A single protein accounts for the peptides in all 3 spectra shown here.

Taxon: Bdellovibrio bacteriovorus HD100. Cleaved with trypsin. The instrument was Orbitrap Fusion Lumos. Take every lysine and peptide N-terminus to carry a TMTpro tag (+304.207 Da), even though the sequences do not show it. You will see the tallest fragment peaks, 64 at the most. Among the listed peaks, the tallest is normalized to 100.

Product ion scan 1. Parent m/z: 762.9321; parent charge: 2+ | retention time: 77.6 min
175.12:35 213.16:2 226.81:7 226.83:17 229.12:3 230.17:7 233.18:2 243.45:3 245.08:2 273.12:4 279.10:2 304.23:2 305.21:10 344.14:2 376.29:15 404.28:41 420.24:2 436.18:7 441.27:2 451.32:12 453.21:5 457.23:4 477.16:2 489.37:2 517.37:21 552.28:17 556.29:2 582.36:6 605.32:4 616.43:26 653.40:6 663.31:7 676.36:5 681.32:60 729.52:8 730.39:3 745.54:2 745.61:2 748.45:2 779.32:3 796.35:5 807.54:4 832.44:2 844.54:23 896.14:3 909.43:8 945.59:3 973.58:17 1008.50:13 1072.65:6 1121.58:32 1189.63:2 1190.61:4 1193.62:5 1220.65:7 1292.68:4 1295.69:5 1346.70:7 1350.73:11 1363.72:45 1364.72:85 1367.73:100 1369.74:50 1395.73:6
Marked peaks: 681.32: y5 | 404.28: b1 | 175.12: y1 | 1121.58: y9 | 616.43: b3 | 844.54: b5 | 517.37: b2 | 973.58: b6 | 552.28: y4 | 376.29: a1 | 1008.50: y8 | 305.21: intact tag | 909.43: y7 | 729.52: b4 | 436.18: y3-NH3 | 663.31: y5-H2O | 1072.65: b7 | 796.35: y6 | 453.21: y3 | 457.23: int VLDE | 273.12: y2-NH3 | 779.32: y6-NH3 | 945.59: a6 | 229.12: int LD | 344.14: int DEV | 279.10: int YD | 213.16: int IV | 441.27: int IVLD | 489.37: a2 | 245.08: int DE
Proposed sequence: VIVLDEVYDR - secure

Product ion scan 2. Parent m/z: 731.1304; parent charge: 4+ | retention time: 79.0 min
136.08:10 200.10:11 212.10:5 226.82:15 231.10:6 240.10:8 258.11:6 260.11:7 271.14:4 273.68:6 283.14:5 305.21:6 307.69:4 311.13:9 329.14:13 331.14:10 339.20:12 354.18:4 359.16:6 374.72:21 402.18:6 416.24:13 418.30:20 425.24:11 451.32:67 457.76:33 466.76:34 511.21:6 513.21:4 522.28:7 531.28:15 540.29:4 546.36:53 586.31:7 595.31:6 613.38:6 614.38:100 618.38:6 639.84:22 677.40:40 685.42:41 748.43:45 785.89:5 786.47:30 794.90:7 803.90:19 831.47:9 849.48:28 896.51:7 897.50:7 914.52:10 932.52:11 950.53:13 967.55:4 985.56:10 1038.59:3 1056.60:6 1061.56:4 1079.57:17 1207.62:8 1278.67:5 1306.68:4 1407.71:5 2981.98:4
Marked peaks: 614.38: y2 | 451.32: y1 | 546.36: b2 | 748.43: b4 | 685.42: y3 | 677.40: b3 | 786.47: y4 | 849.48: b5 | 418.30: b1 | 1079.57: b7 | 950.53: b6 | 329.14: int EQA | 200.10: int QA | 932.52: b6-H2O | 914.52: y5 | 331.14: int QMA | 136.08: imm. Y | 985.56: y6 | 311.13: int EQA-H2O | 831.47: b5-H2O | 1207.62: b8 | 240.10: int EQ-H2O | 897.50: y5-NH3 | 260.11: int QM | 896.51: y5-H2O | 359.16: int TEQ | 402.18: int AMQA | 258.11: int EQ | 305.21: intact tag | 231.10: int TE | 1056.60: y7 | 1407.71: b10 | 1278.67: b9 | 271.14: int QAA | 1061.56: b7-H2O | 307.69: y2^2+ | 967.55: y6-H2O | 1038.59: y7-H2O
Proposed sequence: IQMATTEQAEQAMQAAQTAYK - secure

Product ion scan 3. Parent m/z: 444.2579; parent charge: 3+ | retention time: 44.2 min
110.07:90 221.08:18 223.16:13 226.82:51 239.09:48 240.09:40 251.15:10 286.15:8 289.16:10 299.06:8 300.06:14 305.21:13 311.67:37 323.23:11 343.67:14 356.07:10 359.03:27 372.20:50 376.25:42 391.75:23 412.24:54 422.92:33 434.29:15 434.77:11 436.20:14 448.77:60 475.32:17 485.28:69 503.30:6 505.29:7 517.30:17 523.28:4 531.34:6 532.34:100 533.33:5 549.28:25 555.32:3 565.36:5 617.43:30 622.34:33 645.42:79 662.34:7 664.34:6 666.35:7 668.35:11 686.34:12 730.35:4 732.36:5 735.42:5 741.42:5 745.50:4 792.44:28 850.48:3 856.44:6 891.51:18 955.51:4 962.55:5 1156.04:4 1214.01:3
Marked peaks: 532.34: b3 | 110.07: imm. H | 645.42: b4 | 485.28: y4-CH4SO | 372.20: y3-CH4SO | 376.25: b1 | 311.67: y5-CH4SO^2+ | 422.92: precursor-CH4SO^3+ | 622.34: y5-CH4SO | 617.43: a4 | 792.44: y7-CH4SO | 549.28: y4 | 391.75: b5^2+ | 891.51: y8-CH4SO | 475.32: b2 | 436.20: y3 | 343.67: y5^2+ | 305.21: intact tag | 686.34: y5 | 289.16: y2 | 286.15: y7^3+ | 856.44: y7 | 735.42: y6-CH4SO | 955.51: y8
Proposed sequence: AVGLHIM[+15.9949]NR - secure

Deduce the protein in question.
L-glutamate gamma-semialdehyde dehydrogenase (putA, Q6MNK1).

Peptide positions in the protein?
IQMATTEQAEQAMQAAQTAYK (525-545), AVGLHIMNR (719-727), VIVLDEVYDR (784-793).

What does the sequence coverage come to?
Out of 982 residues, 40; that is 4%.